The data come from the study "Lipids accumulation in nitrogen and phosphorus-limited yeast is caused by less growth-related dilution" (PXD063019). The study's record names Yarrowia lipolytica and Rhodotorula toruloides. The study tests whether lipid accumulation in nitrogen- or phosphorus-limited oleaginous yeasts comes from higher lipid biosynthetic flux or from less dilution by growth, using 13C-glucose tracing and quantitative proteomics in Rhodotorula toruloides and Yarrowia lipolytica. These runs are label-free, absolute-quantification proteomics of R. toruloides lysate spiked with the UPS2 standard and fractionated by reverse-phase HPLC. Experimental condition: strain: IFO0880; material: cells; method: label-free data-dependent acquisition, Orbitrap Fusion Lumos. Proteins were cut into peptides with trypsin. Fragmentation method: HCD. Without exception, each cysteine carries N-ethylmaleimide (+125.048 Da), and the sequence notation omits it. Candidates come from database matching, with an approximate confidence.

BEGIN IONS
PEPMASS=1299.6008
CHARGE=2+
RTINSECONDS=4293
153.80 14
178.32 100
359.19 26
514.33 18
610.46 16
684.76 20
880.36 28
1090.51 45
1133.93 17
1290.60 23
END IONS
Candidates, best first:
1. QSLIEFQQYQQDPINYDEPDK: 60%
2. something else: 40%
Observed mass: 2597.187 Da
Fragment matches:
359.19: y3
880.36: y7
1090.51: y9
1290.60: precursor-H2O 2+